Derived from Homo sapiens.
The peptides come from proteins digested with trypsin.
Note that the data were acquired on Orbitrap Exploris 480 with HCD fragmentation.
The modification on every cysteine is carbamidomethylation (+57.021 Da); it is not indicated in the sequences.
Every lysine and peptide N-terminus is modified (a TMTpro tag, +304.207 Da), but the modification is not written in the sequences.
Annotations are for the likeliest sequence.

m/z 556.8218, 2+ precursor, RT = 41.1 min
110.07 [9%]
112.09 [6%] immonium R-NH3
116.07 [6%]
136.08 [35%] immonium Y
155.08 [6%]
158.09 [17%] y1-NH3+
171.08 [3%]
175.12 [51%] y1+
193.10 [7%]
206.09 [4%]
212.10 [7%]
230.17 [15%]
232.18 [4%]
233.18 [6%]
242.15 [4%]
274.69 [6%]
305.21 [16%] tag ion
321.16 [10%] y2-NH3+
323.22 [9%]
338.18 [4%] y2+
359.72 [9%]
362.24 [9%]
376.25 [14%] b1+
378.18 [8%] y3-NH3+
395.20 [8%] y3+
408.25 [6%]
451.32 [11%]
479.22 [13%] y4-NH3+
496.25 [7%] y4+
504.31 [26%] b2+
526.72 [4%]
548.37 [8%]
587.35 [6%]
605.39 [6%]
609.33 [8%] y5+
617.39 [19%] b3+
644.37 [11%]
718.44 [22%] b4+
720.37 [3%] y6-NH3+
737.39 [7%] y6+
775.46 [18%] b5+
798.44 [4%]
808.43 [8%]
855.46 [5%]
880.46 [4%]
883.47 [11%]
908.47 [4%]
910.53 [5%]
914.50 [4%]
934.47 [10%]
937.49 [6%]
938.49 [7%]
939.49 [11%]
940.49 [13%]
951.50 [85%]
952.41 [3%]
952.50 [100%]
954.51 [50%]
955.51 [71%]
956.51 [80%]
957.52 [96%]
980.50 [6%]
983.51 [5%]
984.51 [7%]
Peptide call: AQITGYR
Conf.: high
Lower-ranked matches: n/a
Modified residues: only the fixed ones; Formula: C43[13C]7H82N12[15N]2O14; Theoretical neutral mass: 1111.6310 Da; Precursor error: -1.8 ppm; Matched intensity: 28%; Backbone bonds with an ion: 6 of 6; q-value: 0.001; Protein: Fibronectin (FN1, P02751); Position in protein: 1022-1028; Taxon: Homo sapiens